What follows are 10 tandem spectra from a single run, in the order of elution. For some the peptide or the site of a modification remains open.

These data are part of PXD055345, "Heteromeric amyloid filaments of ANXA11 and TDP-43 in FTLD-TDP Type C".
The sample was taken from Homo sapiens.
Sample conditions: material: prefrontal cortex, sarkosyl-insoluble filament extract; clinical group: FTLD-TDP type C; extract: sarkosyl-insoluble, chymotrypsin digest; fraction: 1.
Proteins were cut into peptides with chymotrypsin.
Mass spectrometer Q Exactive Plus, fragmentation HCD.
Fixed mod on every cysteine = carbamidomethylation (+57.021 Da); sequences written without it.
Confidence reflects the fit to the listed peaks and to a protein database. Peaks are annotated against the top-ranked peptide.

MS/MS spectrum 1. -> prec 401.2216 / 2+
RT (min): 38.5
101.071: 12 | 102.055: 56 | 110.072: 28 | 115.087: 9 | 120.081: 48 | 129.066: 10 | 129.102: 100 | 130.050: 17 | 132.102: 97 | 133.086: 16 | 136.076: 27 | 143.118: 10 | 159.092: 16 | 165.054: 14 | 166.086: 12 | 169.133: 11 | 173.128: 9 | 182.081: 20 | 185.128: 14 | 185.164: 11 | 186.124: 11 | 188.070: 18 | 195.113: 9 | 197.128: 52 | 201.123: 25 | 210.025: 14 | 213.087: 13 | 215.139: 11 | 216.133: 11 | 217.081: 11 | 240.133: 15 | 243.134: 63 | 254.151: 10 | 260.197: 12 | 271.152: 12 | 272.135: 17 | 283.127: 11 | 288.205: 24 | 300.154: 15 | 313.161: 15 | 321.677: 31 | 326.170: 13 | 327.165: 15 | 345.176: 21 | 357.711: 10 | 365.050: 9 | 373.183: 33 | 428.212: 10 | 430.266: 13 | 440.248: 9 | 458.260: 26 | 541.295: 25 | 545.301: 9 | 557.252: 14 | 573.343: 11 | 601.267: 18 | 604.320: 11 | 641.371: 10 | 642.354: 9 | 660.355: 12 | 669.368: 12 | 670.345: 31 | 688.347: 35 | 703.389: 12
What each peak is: y1 +L at 132.102 | y6 at 688.347 | b2 +LE at 243.134 | b4 +KS at 458.260 | b6 +PD at 670.345 | y3-H2O at 326.170 | y5-H2O at 541.295 | y5-H2O++ at 271.152 | b4-H2O at 440.248 | a2 at 215.139 | a4 at 430.266 | int. EKS-H2O at 327.165 | int. EKS at 345.176 | int. KSPD at 428.212 | imm(E) at 102.055
First choice: LEKSPDL (moderate)

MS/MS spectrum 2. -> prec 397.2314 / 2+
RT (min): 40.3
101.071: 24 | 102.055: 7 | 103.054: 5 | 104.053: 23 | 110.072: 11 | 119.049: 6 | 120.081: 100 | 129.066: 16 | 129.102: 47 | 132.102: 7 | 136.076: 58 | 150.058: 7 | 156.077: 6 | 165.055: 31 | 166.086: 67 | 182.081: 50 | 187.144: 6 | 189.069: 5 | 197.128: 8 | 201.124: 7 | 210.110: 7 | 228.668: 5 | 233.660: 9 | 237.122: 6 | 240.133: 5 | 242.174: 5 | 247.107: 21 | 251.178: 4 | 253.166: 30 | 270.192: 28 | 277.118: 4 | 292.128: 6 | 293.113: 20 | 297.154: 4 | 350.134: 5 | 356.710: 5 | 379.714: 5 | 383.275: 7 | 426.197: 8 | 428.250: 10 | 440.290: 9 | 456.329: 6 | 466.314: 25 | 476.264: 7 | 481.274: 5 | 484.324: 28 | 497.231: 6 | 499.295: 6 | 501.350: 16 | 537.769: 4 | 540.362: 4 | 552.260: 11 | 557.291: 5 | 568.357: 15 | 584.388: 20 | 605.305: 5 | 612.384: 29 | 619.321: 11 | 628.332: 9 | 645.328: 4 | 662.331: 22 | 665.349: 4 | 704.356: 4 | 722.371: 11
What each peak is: y1 +Y at 182.081 | y6 at 665.349 | b5 at 484.324 | b6 +Q at 612.384 | y2-H2O at 292.128 | y2-NH3 at 293.113 | b5-H2O at 466.314 | b5-H2O++ at 233.660 | a5 at 456.329 | a6 at 584.388 | imm(Q) at 101.071 | imm(Y) at 136.076
First choice: KGKGIQY (weak)

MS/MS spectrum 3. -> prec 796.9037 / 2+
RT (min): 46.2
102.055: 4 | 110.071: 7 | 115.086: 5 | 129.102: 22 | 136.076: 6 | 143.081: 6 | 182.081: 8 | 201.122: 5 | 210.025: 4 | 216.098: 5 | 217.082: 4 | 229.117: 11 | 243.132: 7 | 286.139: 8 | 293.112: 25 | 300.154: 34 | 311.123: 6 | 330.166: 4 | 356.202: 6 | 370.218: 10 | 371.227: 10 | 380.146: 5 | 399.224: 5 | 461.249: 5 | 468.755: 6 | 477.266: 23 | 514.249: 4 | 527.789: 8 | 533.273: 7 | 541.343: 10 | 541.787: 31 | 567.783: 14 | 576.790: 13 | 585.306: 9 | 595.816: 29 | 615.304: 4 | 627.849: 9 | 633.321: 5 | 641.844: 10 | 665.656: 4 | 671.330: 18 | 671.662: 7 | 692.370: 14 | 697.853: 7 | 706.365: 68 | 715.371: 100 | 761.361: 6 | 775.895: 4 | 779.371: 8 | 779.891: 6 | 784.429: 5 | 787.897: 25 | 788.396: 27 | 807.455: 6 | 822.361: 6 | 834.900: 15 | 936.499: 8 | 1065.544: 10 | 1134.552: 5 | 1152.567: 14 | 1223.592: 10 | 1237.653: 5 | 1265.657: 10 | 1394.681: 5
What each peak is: y1 +Y at 182.081 | y2 +E at 311.123 | y10 at 1223.592 | b2 +AA at 143.081 | b4 +AR at 370.218 | b7++ +GQR at 356.202 | b9++ +LE at 477.266 | b10++ +E at 541.787 | b11++ +S at 585.306 | b12++ +L at 641.844 | b13++ +E at 706.365 | y2-H2O at 293.112 | b8-NH3 at 807.455 | b9-NH3 at 936.499 | b9-NH3++ at 468.755 | b10-NH3 at 1065.544 | b10-NH3++ at 533.273 | b11-NH3 at 1152.567 | b11-NH3++ at 576.790 | b12-NH3 at 1265.657 | b13-NH3++ at 697.853 | a2 at 115.086 | parent-H2O++ at 787.897 | parent-NH3++ at 788.396 | int. SL at 201.122 | int. ES at 217.082 | int. LE at 243.132 | int. ESL at 330.166 | imm(E) at 102.055 | imm(Y) at 136.076
First choice: AAARGQRLEESLEY (very strong)
Mods: none
Theoretical neutral mass: 1591.7954 Da
From protein: Spectrin alpha chain, non-erythrocytic 1 (SPTAN1, Q13813)
Location: 1859-1872
Residues whose order the peaks leave open: A3-R4, G5-R7, L8-E9

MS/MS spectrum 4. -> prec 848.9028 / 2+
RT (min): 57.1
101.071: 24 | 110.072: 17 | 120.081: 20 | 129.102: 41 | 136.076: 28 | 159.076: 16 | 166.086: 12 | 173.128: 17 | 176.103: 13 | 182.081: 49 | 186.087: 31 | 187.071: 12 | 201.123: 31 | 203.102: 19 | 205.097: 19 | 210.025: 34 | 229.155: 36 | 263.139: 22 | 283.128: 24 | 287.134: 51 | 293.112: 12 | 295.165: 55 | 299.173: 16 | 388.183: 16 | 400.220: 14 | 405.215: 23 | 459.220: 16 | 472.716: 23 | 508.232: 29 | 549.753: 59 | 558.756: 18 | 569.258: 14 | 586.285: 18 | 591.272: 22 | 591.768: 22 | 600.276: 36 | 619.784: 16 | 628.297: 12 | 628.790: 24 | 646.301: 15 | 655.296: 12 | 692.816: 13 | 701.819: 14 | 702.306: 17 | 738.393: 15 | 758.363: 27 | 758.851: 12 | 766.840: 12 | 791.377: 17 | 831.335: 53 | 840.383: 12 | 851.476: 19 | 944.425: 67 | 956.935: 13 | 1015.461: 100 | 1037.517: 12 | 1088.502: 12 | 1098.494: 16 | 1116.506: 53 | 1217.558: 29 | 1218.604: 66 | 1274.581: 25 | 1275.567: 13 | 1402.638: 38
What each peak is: y1 +Y at 182.081 | y2 +L at 295.165 | b6 at 702.306 | b7 +E at 831.335 | b8 +I at 944.425 | b8++ at 472.716 | b9 +A at 1015.461 | b9++ at 508.232 | b10 +T at 1116.506 | b10++ at 558.756 | b11 +T at 1217.558 | b12 +G at 1274.581 | b13 +Q at 1402.638 | b13++ at 701.819 | b14++ +L at 758.363 | y3-H2O at 405.215 | b10-H2O at 1098.494 | b10-H2O++ at 549.753 | b11-H2O++ at 600.276 | b12-H2O++ at 628.790 | b13-H2O++ at 692.816 | parent-NH3++ at 840.383 | int. TG at 159.076 | int. GQ at 186.087 | int. TT at 203.102 | int. TGQ at 287.134 | int. GQL at 299.173 | int. TTGQ at 388.183 | int. TGQL at 400.220 | imm(Q) at 101.071 | imm(Y) at 136.076
First choice: CQERGAEIATTGQLY (very strong)
Mods: only the fixed ones
Theoretical neutral mass: 1695.7886 Da
From protein: Brevican core protein (BCAN, Q96GW7)
Location: 277-291
Residues whose order the peaks leave open: C1-A6

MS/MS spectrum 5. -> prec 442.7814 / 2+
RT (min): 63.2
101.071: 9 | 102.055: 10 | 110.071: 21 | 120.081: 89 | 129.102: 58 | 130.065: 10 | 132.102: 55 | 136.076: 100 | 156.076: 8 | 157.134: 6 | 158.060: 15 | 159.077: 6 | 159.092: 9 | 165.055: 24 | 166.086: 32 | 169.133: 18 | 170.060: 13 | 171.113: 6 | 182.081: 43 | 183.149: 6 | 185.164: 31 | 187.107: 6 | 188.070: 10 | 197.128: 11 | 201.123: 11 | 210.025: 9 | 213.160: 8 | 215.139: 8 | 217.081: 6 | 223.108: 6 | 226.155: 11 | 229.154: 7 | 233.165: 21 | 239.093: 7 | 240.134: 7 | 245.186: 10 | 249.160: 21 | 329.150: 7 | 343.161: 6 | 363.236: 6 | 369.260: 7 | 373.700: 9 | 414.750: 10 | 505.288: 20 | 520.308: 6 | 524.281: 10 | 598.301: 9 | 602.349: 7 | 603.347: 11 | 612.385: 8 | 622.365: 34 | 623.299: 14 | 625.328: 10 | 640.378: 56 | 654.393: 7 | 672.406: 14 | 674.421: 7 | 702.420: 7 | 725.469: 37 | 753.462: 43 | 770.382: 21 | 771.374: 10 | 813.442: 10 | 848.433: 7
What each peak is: y1 +L at 132.102 | y2 +L at 245.186 | y6 at 672.406 | b2 +VI at 213.160 | b3 +R at 369.260 | b6 +SPS at 640.378 | b7 +L at 753.462 | y6-H2O at 654.393 | b6-H2O at 622.365 | a2 at 185.164 | a6 at 612.385 | a7 at 725.469
First choice: VIRSPSLL (moderate)

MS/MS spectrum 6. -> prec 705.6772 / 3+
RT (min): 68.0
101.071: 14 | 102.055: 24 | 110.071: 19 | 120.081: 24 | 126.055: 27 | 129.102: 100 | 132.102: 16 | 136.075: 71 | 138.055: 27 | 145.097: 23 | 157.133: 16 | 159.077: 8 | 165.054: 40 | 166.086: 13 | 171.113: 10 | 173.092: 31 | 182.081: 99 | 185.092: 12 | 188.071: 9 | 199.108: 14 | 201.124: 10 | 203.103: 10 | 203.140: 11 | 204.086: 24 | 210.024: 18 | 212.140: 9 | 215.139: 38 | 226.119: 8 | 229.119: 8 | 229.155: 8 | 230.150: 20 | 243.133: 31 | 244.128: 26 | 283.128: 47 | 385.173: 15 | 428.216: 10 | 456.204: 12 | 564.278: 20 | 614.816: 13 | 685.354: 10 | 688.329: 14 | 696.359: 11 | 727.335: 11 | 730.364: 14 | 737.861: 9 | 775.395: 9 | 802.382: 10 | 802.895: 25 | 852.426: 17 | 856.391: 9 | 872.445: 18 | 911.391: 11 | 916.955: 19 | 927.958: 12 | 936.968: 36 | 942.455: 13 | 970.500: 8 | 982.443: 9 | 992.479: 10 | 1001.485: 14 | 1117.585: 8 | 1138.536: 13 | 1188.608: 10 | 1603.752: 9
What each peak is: y1 +Y at 182.081 | y2 +T at 283.128 | b2 +TK at 230.150 | b7 at 685.354 | b15++ at 802.895 | b16++ +V at 852.426 | b17++ +E at 916.955 | b2-H2O at 212.140 | int. PTAD at 385.173 | imm(Q) at 101.071 | imm(E) at 102.055 | imm(H) at 110.071 | imm(Y) at 136.075
First choice: TKPTADAPSLLQHDEVETY (strong)
Mods: none
Theoretical neutral mass: 2114.0168 Da
From protein: Thimet oligopeptidase (THOP1, P52888)
Location: 453-471
Residues whose order the peaks leave open: T1-K2, P3-A7, P8-E15

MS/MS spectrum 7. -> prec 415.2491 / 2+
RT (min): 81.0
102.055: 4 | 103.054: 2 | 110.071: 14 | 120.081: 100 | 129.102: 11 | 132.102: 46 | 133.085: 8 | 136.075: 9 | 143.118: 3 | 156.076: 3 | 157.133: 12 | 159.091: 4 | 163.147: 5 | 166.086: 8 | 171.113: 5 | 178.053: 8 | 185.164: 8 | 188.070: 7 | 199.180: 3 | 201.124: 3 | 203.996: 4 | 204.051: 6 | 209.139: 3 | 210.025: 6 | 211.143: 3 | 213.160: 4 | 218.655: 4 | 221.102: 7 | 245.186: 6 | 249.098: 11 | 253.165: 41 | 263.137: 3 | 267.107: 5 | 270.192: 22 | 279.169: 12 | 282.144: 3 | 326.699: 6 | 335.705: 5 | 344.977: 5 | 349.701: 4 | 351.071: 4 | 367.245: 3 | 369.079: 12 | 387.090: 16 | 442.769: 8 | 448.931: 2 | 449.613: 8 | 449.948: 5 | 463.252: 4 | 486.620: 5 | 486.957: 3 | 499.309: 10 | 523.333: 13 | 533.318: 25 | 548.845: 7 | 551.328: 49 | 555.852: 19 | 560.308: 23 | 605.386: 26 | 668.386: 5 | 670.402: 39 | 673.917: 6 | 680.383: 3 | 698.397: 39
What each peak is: y1 +L at 132.102 | y2 +F at 279.169 | y4 +PS at 463.252 | y5 +P at 560.308 | b2 +LR at 270.192 | b3 +P at 367.245 | b5 +PS at 551.328 | b6 +F at 698.397 | b6++ at 349.701 | b2-NH3 at 253.165 | b5-H2O at 533.318 | b6-H2O at 680.383 | a5 at 523.333 | a6 at 670.402 | int. PPS at 282.144 | imm(F) at 120.081
First choice: LRPPSFL (weak)

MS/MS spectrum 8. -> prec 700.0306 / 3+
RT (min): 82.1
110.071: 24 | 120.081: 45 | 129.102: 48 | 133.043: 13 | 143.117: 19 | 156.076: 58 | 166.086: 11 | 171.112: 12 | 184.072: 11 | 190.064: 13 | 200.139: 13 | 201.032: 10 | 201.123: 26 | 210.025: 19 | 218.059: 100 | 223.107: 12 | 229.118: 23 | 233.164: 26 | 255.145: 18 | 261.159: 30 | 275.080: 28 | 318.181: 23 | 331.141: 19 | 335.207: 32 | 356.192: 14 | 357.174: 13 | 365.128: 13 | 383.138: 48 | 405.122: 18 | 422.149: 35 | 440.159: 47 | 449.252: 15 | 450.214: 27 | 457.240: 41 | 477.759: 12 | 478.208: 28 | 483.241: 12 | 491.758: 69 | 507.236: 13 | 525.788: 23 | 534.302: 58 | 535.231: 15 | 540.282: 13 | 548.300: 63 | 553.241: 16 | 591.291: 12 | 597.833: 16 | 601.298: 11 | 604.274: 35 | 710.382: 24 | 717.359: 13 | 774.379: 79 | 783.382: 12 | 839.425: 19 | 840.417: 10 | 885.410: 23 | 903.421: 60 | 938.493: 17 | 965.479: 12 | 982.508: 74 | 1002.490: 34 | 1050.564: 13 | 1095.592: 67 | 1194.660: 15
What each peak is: none made
First choice: not identified

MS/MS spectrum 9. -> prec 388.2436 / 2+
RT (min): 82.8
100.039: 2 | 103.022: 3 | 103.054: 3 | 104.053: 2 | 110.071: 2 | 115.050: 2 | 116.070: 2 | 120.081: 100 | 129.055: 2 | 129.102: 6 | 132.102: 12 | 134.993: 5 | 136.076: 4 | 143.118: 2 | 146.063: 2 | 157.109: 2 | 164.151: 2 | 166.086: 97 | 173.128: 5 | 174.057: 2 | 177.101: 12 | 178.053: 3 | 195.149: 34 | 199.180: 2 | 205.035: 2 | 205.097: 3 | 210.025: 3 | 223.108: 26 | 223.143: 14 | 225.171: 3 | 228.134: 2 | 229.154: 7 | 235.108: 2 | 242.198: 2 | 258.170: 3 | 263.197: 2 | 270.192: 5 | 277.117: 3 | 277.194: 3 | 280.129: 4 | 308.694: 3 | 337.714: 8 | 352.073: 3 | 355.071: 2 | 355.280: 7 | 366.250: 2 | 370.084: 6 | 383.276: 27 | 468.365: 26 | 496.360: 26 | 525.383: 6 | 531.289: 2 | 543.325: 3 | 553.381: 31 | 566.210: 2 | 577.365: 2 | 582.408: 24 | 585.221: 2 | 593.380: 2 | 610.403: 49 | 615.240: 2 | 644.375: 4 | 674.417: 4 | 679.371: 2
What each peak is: y1 +F at 166.086 | y2 +G at 223.108 | y3 +G at 280.129 | b2 +RI at 270.192 | b3 +L at 383.276 | b4 +I at 496.360 | b5 +G at 553.381 | b5++ at 277.194 | b6 +G at 610.403 | y2-H2O at 205.097 | b3-NH3 at 366.250 | b6-NH3 at 593.380 | a2 at 242.198 | a3 at 355.280 | a4 at 468.365 | a5 at 525.383 | a6 at 582.408 | int. GG at 115.050 | int. IGG at 228.134 | imm(F) at 120.081
First choice: RILIGGF (strong)
Mods: none
Theoretical neutral mass: 774.4752 Da
Residues whose order the peaks leave open: R1-I2

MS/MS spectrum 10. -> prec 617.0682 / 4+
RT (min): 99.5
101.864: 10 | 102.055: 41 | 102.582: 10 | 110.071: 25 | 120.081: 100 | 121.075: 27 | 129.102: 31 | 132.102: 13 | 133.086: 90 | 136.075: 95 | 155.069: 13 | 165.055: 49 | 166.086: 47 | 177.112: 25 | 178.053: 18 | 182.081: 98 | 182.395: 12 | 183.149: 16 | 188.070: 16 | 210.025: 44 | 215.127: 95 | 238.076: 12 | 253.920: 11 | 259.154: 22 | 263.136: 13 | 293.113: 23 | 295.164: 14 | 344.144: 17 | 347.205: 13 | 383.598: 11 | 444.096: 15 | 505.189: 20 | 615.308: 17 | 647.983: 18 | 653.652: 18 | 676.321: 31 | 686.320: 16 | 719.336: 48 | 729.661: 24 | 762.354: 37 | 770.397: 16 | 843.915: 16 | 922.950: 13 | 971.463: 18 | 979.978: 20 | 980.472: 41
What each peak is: none made
First choice: not identified